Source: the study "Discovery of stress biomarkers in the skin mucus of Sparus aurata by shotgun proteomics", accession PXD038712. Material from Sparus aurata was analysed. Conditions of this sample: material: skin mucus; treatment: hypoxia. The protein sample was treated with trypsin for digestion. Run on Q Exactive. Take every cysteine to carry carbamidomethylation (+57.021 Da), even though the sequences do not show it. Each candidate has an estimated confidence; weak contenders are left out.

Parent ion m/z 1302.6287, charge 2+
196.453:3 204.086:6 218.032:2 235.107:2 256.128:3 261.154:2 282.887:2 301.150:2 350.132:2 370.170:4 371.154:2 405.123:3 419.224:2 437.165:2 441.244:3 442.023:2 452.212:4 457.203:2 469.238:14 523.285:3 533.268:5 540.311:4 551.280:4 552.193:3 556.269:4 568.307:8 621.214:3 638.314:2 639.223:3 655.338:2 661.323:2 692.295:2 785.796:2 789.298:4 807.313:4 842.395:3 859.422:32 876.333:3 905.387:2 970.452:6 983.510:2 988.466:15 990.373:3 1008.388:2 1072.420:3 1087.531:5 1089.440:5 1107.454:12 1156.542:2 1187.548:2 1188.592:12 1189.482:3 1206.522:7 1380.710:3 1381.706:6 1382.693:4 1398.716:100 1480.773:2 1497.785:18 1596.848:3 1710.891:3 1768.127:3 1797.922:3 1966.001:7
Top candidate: SDSDFSPASNVVPITVEPTQNSANK (99%)
Modified residues: none
Calculated mass: 2603.2351 Da
Mass error: +3.0 ppm
Matched intensity: 81%
Bonds covered: 16 of 24
Organism: Sparus aurata
Order not shown by the fragments: S1-D4, P7-A8, P13-I14, P18-T19, S22-A23, N24-K25
Annotation:
ion	m/z
int. FS	235.107
int. SPA	256.128
y2	261.154
int. SNV	301.150
int. SDF	350.132
int. PASN	370.170
b4	405.123
y4	419.224
int. SDFS	437.165
int. PASNV	469.238
y5	533.268
b5	552.193
int. PASNVV	568.307
b6-H2O	621.214
b6	639.223
y6	661.323
b8-H2O	789.298
b8	807.313
y8-NH3	842.395
y8	859.422
b9-H2O	876.333
y9-H2O	970.452
y19^2	983.510
y9	988.466
b10-H2O	990.373
b10	1008.388
y10	1087.531
b11-H2O	1089.440
b11	1107.454
y11	1188.592
b12	1206.522
y13-H2O	1380.710
y13	1398.716
y14	1497.785
y15	1596.848
y16	1710.891
y17	1797.922
y19	1966.001